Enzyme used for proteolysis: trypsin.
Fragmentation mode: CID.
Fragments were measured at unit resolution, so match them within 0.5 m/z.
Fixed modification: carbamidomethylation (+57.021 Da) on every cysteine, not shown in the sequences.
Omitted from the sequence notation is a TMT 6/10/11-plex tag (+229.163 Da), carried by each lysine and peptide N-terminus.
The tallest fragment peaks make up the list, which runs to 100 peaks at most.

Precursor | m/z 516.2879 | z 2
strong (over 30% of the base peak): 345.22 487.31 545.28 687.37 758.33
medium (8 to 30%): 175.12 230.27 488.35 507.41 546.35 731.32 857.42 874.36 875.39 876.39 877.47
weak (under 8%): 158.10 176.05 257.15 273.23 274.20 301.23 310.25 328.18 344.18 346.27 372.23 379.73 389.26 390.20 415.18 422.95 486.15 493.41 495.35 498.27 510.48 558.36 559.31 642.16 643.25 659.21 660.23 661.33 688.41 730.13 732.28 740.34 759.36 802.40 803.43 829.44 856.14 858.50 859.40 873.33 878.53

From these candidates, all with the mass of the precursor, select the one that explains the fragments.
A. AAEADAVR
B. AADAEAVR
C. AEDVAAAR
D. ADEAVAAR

The peptide is AADAEAVR (B). A count of matched b and y ions gives 11 for A, 14 for B, 6 for C and 6 for D.

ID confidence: 99%
Annotated peaks:
- 158.10: y1-NH3
- 175.12: y1
- 257.15: y2-NH3
- 273.23: a1
- 301.23: b1
- 328.18: y3-NH3
- 344.18: a2
- 345.22: y3
- 372.23: b2
- 487.31: b3
- 488.35: b3 M+1
- 507.41: parent-H2O²⁺
- 545.28: y5
- 546.35: y5 M+1
- 558.36: b4
- 559.31: b4 M+1
- 660.23: y6
- 661.33: y6 M+1
- 687.37: b5
- 688.41: b5 M+1
- 731.32: y7
- 732.28: y7 M+1
- 758.33: b6
- 759.36: b6 M+1
- 857.42: b7
- 858.50: b7 M+1